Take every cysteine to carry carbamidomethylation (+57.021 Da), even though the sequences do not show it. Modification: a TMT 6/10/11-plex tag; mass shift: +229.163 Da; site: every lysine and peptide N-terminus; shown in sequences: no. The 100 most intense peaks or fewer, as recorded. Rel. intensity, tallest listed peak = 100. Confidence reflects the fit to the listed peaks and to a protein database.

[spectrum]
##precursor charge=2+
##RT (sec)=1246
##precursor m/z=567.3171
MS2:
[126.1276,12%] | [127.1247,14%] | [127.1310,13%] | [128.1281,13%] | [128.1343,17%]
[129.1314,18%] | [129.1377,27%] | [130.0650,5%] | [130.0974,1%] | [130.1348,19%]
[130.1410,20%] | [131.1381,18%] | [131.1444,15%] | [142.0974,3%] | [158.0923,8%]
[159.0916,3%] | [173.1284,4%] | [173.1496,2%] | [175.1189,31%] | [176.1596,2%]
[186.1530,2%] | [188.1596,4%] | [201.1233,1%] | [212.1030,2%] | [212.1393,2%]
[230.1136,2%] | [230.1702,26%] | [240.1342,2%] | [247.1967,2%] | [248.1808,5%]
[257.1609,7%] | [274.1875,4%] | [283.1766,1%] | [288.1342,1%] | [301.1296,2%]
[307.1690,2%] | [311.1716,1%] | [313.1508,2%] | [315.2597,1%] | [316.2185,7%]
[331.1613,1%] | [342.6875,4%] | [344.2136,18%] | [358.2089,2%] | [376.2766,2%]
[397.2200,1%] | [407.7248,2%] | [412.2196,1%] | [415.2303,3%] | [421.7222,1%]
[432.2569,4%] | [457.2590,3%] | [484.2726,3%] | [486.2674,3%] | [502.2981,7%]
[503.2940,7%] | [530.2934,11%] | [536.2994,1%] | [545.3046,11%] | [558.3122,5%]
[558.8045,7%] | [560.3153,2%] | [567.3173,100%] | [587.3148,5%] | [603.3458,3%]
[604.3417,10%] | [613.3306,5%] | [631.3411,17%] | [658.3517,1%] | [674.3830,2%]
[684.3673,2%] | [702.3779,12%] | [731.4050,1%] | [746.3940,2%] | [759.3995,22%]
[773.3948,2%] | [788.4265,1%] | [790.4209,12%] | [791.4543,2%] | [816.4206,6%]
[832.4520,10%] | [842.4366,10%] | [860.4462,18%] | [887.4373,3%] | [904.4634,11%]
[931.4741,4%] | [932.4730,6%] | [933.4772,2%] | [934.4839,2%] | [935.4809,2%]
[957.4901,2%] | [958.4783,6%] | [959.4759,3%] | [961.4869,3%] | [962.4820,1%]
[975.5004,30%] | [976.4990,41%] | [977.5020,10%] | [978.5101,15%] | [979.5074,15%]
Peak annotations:
175.1189	y1 +R
274.1875	y2 +V
432.2569	y4 +GT
503.2940	y5 +A
604.3417	y6 +T
790.4209	y7 +W
344.2136	b1 +N
530.2934	b2 +W
631.3411	b3 +T
702.3779	b4 +A
759.3995	b5 +G
860.4462	b6 +T
158.0923	y1-17
257.1609	y2-17
358.2089	y3-17
415.2303	y4-17
486.2674	y5-17
587.3148	y6-17
773.3948	y7-17
613.3306	b3-18
684.3673	b4-18
842.4366	b6-18
316.2185	a1
502.2981	a2
603.3458	a3
674.3830	a4
731.4050	a5
832.4520	a6
558.3122	prec-18^2
558.8045	prec-17^2
567.3173	prec^2
173.1284	int(TV-28)
201.1233	int(TV)
212.1030	int(TAG-18)
230.1136	int(TAG)
288.1342	int(WT)
331.1613	int(TAGT)
159.0916	W immonium
230.1702	tag ion
126.1276	reporter ion
127.1247	reporter ion
127.1310	reporter ion
128.1281	reporter ion
128.1343	reporter ion
129.1314	reporter ion
129.1377	reporter ion
130.1348	reporter ion
130.1410	reporter ion
131.1381	reporter ion
131.1444	reporter ion
Peptide matches:
* NWTAGTVR | 0.99
Modified residues: only the fixed ones | Error: +0.4 ppm | Bond coverage: 7 of 7 | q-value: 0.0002 | Source protein: Serine incorporator 5 (Serinc5, Q63175)

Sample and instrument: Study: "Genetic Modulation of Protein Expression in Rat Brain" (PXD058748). Sample: Rattus norvegicus. Sample details: material: whole brain. Digestion of the proteins employed trypsin. MS instrument: Orbitrap Fusion | fragmentation: HCD.